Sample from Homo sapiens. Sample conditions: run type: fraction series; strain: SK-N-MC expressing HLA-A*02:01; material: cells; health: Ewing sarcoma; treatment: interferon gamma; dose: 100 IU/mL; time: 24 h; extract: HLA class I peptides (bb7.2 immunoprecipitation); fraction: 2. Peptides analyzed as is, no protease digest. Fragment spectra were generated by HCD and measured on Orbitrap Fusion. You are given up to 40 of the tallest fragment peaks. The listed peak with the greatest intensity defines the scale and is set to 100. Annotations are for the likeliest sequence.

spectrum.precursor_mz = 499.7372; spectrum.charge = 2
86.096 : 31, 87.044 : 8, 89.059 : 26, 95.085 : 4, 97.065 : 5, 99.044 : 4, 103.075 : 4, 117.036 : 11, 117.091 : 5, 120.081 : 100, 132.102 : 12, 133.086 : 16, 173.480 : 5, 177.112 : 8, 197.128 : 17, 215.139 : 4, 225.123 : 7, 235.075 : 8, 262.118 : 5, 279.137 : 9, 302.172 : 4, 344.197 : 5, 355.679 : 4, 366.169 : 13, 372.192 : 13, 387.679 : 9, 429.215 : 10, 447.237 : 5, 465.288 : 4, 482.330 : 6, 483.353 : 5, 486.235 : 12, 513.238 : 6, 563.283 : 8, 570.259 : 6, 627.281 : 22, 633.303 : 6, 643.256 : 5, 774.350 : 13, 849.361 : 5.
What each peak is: 132.102 is y1, 279.137 is y2, 366.169 is y3, 513.238 is y4, 570.259 is y5, 627.281 is y6, 774.350 is y7, 225.123 is b2, 372.192 is b3, 429.215 is b4, 486.235 is b5, 633.303 is b6, 215.139 is y2-CH4SO, 302.172 is y3-CH4SO, 563.283 is y6-CH4SO, 849.361 is b8-H2O, 197.128 is a2, 344.197 is a3, 235.075 is internal SM[Oxidation], 262.118 is internal FGG, 86.096 is immonium L/I, 120.081 is immonium F
Putative peptide: [Gln->pyro-Glu]-QLFGGFSM[Oxidation]L
Estimated confidence: 0.99
Also possible: none in contention
Elemental formula: C47H67N9O13S | Theoretical neutral mass: 997.4579 Da | Precursor error: +1.9 ppm | Matched intensity: 70% | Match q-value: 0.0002 | Organism: Homo sapiens | Precursor neutral mass: 997.460 Da | Stretches of unproven order: Q1-L2